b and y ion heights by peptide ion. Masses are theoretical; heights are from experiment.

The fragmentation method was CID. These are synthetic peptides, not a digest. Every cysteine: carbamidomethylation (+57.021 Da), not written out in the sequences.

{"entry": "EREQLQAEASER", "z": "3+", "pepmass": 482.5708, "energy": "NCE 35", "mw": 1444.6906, "x": [175.119,196.100,208.100,231.619,272.130,286.151,296.140,304.162,328.672,331.659,391.194,392.701,395.688,415.194,428.220,452.230,462.231,492.741,516.259,528.259,543.252,571.775,580.781,591.273,636.297,656.336,658.831,662.310,784.395,790.369,855.432,903.453,984.474,1142.544], "int": [4,1,1,1,3,5,7,8,16,21,45,85,21,5,39,8,76,20,1,25,11,8,2,59,2,18,4,100,16,14,6,1,1,1], "ann": ["y1","y3++","b3++","y4++","b4++","b2","y5++","y2","b5++","y6++","y3","b6++","y7++","b3","b7++","y8++","y4","b8++","y9++","b9++","b4","b10++","y10++","y5","b11++","b5","y11++","y6","b6","y7","b7","y8","b8","b10"]}

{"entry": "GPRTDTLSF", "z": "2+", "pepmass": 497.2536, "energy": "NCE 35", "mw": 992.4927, "x": [155.081,166.086,253.118,264.132,311.183,314.656,366.202,371.198,412.230,414.714,420.217,467.250,527.257,628.305,683.325,741.389,828.421], "int": [7,46,67,1,3,1,6,50,4,100,4,16,1,10,2,83,82], "ann": ["b2","y1","y2","b5++","b3","b6++","y3","b7++","b4","b8++","y7++","y4","b5","b6","y6","b7","b8"]}

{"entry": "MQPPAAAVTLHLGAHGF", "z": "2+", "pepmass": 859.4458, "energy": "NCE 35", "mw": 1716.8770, "x": [260.106,357.159,360.167,426.230,431.204,454.212,488.225,525.249,526.288,559.295,596.286,597.325,601.309,644.348,667.323,679.866,681.370,729.896,738.368,748.396,766.392,776.906,793.926,851.452,867.439,952.500,980.523,1051.568,1117.582,1122.605,1193.643,1230.666,1264.680,1287.688,1358.725,1361.732,1458.785,1586.844], "int": [1,1,1,1,1,1,1,1,2,1,1,1,1,1,1,1,1,100,2,1,1,1,2,1,1,2,1,1,1,1,1,1,1,1,1,1,4,1], "ann": ["b2","b3","y3","y8++","y4","b4","y5","b5","y10++","b11++","b6","y12++","y6","b13++","b7","b14++","y14++","y15++","y7","b15++","b8","b16++","y16++","y8","b9","y9","b10","y10","b11","y11","y12","b12","y13","b13","b14","y14","y15","y16"]}

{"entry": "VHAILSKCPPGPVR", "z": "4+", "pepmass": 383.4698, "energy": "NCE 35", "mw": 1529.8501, "x": [119.071,175.119,186.124,211.132,237.135,250.494,263.161,267.674,274.187,303.837,304.169,308.172,311.190,311.687,333.180,336.188,368.539,371.240,375.237,387.546,391.703,408.569,421.256,428.262,432.248,452.920,455.252,455.750,499.266,503.779,525.314,534.340,552.305,555.808,580.816,612.350,621.372,622.367,629.342,749.467,782.398,909.497,910.493], "int": [1,4,23,1,3,1,4,3,8,1,1,3,4,4,2,6,21,100,22,8,1,2,8,25,1,3,42,42,10,65,7,5,1,4,28,1,3,1,1,1,1,1,1], "ann": ["b2++","y1","y3++","b4++","b2","b7+++","y5++","b5++","y2","b8+++","y8+++","b3","b6++","y6++","y9+++","b9+++","b10+++","y3","b7++","b11+++","y7++","y11+++","b4","y4","y12+++","b13+++","b8++","y8++","y9++","b9++","y5","b5","b10++","y10++","b11++","y11++","b6","y6","b12++","b7","y7","b8","y8"]}

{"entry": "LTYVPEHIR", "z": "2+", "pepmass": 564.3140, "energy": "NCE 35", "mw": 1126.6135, "x": [175.119,215.139,288.203,326.182,375.716,378.202,425.262,457.248,477.258,477.271,507.772,554.305,574.324,651.357,703.366,750.426,840.425,913.489,953.509,1014.537], "int": [1,3,2,10,3,14,4,25,20,20,8,1,1,100,1,13,2,23,2,1], "ann": ["y1","b2","y2","y5++","y6++","b3","y3","y7++","b8++","b4","y8++","y4","b5","y5","b6","y6","b7","y7","b8","y8"]}

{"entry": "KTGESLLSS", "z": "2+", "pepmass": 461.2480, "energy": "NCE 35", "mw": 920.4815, "x": [193.082,230.150,252.127,287.171,306.166,365.211,408.727,416.214,419.250,503.246,506.282,616.330,635.325,692.346,729.414,793.394,816.446], "int": [37,2,1,1,8,4,34,8,2,3,7,21,1,3,100,1,48], "ann": ["y2","b2","b5++","b3","y3","b7++","b8++","b4","y4","b5","y5","b6","y6","y7","b7","y8","b8"]}

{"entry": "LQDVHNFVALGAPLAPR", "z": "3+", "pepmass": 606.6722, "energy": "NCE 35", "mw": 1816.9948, "x": [175.119,228.650,242.150,272.172,277.176,312.695,341.206,343.209,357.177,397.748,427.711,433.266,456.245,456.293,477.246,482.801,512.764,553.346,556.335,569.306,593.304,597.817,613.356,624.383,633.336,681.404,681.862,681.886,707.347,731.420,738.404,773.922,788.933,794.488,854.416,865.525,953.484,964.594,1024.521,1137.605,1194.627,1265.664,1362.764], "int": [1,1,2,3,19,3,1,5,1,5,1,4,6,6,7,1,25,100,1,48,1,28,1,22,80,69,69,69,1,1,6,10,2,6,1,7,3,1,7,1,1,7,1], "ann": ["y1","y4++","b2","y2","y5++","y6++","y7++","y3","b3","y8++","b7++","y9++","b4","y4","b8++","y10++","b9++","y5","y11++","b10++","b5","b11++","y12++","y6","b12++","y7","b13++","y13++","b6","y14++","b14++","b15++","y15++","y8","b7","y9","b8","y10","b9","b10","b11","b12","y13"]}

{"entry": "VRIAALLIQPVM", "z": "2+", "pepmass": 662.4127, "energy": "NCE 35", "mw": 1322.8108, "x": [249.127,256.177,346.180,369.255,369.261,425.797,440.298,474.238,489.827,511.335,538.353,587.887,624.419,700.406,737.503,813.490,850.587,884.527,955.565,978.646,1068.649,1075.699,1174.767], "int": [4,1,43,2,2,1,2,22,5,4,13,41,21,12,17,3,46,2,1,100,1,1,4], "ann": ["y2","b2","y3","b7++","b3","b8++","b4","y4","b9++","b5","b10++","b11++","b6","y6","b7","y7","b8","y8","y9","b9","y10","b10","b11"]}

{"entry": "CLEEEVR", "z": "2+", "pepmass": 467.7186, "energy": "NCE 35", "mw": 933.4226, "x": [175.119,266.640,274.122,274.187,331.161,403.165,403.230,532.207,532.273,661.250,661.315,760.318,774.399], "int": [9,1,42,42,1,26,26,32,32,100,100,3,3], "ann": ["y1","y4++","b2","y2","y5++","b3","y3","b4","y4","b5","y5","b6","y6"]}

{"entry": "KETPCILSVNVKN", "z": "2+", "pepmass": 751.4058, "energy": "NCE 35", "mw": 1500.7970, "x": [258.145,261.156,359.193,360.224,365.184,387.229,456.245,465.242,474.267,571.797,572.313,573.336,616.276,621.332,622.837,660.367,685.379,687.358,729.360,773.452,842.444,886.536,929.476,1028.544,1046.566,1142.587,1143.619,1241.656,1244.667,1369.751,1373.709], "int": [8,15,22,8,1,1,4,2,18,6,13,12,5,25,13,41,13,5,41,26,60,7,16,38,4,33,79,100,22,2,14], "ann": ["b2","y2","b3","y3","b6++","y7++","b4","b8++","y4","b10++","y10++","y5","b5","b11++","y11++","y6","b12++","y12++","b6","y7","b7","y8","b8","b9","y9","b10","y10","b11","y11","b12","y12"]}